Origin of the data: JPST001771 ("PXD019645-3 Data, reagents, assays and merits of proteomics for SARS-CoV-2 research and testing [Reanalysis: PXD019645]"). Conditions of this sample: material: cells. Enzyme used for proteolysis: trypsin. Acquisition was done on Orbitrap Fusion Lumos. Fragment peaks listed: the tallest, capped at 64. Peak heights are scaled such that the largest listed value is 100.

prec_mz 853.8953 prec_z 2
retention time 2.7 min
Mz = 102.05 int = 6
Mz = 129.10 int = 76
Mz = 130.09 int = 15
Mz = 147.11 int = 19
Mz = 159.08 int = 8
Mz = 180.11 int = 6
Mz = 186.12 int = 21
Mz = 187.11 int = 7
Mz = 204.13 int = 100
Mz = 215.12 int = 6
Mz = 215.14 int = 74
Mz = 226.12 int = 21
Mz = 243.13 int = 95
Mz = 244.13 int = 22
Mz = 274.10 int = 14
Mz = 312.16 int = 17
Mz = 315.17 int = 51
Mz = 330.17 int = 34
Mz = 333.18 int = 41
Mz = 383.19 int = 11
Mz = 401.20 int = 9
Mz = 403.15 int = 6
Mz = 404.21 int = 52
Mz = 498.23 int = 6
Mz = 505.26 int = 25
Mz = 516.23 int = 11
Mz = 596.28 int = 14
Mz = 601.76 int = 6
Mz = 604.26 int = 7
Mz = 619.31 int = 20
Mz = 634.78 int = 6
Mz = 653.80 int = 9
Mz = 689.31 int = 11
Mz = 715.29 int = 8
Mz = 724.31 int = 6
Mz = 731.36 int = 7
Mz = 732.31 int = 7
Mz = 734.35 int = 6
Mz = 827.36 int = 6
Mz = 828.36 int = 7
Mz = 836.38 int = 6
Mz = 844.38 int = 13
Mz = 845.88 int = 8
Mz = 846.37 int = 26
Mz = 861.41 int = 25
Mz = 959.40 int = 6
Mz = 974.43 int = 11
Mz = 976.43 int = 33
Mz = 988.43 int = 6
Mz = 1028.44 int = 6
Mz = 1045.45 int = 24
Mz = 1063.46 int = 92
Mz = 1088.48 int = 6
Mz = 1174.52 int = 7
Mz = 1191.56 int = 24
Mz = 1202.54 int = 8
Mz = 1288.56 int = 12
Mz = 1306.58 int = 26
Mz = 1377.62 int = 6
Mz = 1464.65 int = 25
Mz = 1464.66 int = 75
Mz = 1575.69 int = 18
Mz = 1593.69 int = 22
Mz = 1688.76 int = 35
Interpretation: LESADKSDQNNTAEGK
Estimated confidence: 99%
PTMs: none; Molecular formula: C67H111N21O31; Mass error: +0.3 ppm; Explained intensity: 89%; Backbone bonds with an ion: 15 of 15; Precursor neutral mass: 1705.776 Da
Assignments: imm(E) (102.05); y1-18 (129.10); y1-17 (130.09); y1 (147.11); internal SA (159.08); y2-18 (186.12); y2-17 (187.11); y2 (204.13); a2 (215.14); b2 (243.13); internal DK (244.13); internal SAD (274.10); b3-18 (312.16); y3-18 (315.17); b3 (330.17); y3 (333.18); b4-18 (383.19); b4 (401.20); internal ESAD (403.15); y4 (404.21); b5-18 (498.23); y5 (505.26); b5 (516.23); y11^2 (596.28); b11^2 (601.76); y6 (619.31); y12^2 (653.80); y13^2 (689.31); y14-17^2 (724.31); b7 (731.36); b8-18 (828.36); y8-17 (844.38); b8 (846.37); y8 (861.41); y9-17 (959.40); b9 (974.43); y9 (976.43); y10-18 (1045.45); y10 (1063.46); b10 (1088.48); y11-17 (1174.52); y11 (1191.56); b11 (1202.54); y12-18 (1288.56); y12 (1306.58); y13 (1377.62); y14 (1464.66); y15-18 (1575.69); y15 (1593.69)